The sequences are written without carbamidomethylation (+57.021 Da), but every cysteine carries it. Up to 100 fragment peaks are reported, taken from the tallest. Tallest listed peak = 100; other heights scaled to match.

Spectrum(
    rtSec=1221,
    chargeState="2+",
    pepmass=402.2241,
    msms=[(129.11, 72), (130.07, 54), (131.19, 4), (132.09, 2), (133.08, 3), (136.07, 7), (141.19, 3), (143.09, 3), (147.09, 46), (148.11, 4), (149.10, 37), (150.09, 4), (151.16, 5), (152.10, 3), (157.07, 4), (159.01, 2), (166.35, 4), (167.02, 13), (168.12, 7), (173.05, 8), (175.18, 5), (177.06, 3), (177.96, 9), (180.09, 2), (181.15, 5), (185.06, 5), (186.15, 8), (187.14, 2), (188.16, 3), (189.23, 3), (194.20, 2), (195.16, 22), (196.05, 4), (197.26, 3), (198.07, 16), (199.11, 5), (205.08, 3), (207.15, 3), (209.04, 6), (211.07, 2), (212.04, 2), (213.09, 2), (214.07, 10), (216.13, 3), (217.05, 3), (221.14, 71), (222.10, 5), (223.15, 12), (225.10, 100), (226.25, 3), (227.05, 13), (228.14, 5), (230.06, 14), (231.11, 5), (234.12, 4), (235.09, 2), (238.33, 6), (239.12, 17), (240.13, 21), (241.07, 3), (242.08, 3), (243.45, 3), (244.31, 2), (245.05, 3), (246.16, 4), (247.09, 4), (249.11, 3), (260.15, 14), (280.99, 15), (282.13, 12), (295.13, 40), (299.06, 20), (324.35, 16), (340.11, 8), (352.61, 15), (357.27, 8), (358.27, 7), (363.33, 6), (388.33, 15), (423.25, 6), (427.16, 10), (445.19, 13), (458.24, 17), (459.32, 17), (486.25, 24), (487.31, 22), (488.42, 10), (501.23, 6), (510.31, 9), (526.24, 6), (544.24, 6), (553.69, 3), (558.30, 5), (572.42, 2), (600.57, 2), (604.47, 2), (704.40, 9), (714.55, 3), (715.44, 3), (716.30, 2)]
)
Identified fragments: 147.09: y1; 260.15: y2; 423.25: y3; 510.31: y4; 324.35: y5²⁺; 704.40: y6; 352.61: y6²⁺; 157.07: b2; 544.24: b5; 526.24: b5-H2O; 129.11: a2; 136.07: Y immonium
Candidates, best first:
#1 VGHSYIK	98%
Modified residues: none
Monoisotopic mass: 802.4337 Da
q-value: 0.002
From protein: Phosphomannomutase/phosphoglucomutase (MSMEG_1834, A0QTG6)
Protein's organism: Mycolicibacterium smegmatis
Neutral mass: 802.434 Da

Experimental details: Species of origin: Mycolicibacterium smegmatis. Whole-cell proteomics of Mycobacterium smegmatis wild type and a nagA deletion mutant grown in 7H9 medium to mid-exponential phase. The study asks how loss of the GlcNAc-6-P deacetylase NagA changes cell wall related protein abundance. Sample conditions: material: whole cells; medium: Middlebrook 7H9; time: mid-exponential phase (OD600 0.8); genotype: wild type. Peptides were produced with trypsin as the protease. Which instrument? Orbitrap Fusion. Fragment tolerance: 0.5 m/z.